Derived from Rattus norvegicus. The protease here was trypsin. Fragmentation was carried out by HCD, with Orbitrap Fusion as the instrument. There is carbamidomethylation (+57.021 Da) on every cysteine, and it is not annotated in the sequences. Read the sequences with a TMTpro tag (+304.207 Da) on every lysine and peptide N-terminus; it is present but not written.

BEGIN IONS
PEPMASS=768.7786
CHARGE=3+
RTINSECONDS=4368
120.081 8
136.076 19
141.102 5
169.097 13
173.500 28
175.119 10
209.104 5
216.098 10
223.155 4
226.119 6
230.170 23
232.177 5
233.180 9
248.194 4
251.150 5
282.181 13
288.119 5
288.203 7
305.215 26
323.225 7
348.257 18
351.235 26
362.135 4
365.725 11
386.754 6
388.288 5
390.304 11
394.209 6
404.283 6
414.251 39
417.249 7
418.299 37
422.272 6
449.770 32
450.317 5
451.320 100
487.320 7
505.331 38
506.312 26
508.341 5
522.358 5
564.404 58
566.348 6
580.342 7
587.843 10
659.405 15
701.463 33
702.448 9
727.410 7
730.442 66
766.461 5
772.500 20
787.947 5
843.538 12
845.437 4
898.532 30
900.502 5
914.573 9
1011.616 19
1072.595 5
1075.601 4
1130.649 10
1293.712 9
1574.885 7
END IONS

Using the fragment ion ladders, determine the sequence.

The uncharged mass of the precursor at m/z 768.7786 (3+) is 2303.314 Da.

Reading the y ions from the C-terminus, with water plus a proton (19.018) as the start:
y1 451.320: +432.302 = K(+304.21)
y2 564.404: +113.084 = L/I
y3 701.463: +137.059 = H
y4 772.500: +71.037 = A
y5 843.538: +71.038 = A
y6 914.573: +71.035 = A
y8 1130.649: +216.076 = maybe D + T, or E + S; order not shown
y9 1293.712: +163.063 = Y
y? 1574.885: +281.173 = an unresolved gap
Gap between the last y ion and the whole peptide (MH+): 729.44 = an unresolved gap

b ions read from the N-terminal end; the starting point is a proton (1.007):
b1 418.299: +417.292 = L/I with the terminal +304.21
b2 505.331: +87.032 = S
b4 659.405: +154.074 = maybe G + P; order not shown
b5 730.442: +71.037 = A
b7 898.532: +168.090 = maybe A + P; order not shown
b8 1011.616: +113.084 = L/I

What the steps support is LS[154.074]A[168.090]LY[216.076]AAAHLK; they leave the rest open. Read L as L or I.

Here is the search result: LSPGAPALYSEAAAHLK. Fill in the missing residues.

154.074: PG, 154.074 by calculation
168.090: PA, 168.090 by calculation
216.076: SE, 216.075 by calculation
The whole peptide comes to 2303.313 Da, against 2303.314 measured.

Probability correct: 99%
Peak assignments: y1 (451.320); y2 (564.404); y3 (701.463); y3^2 (351.235); y4 (772.500); y4^2 (386.754); y5 (843.538); y5^2 (422.272); y6 (914.573); y8 (1130.649); y9 (1293.712); y12 (1574.885); y12^2 (787.947); y15^2 (900.502); b1 (418.299); b2 (505.331); b4 (659.405); b5 (730.442); b7 (898.532); b8 (1011.616); b2-H2O (487.320); a1 (390.304); a5 (702.448); internal AP-CO (141.102); internal AP (169.097); internal AH (209.104); internal HL-CO (223.155); internal PGA (226.119); internal HL (251.150); internal PAL (282.181); internal SEA (288.119); internal PGAPA (394.209); immonium Y (136.076); intact tag (305.215)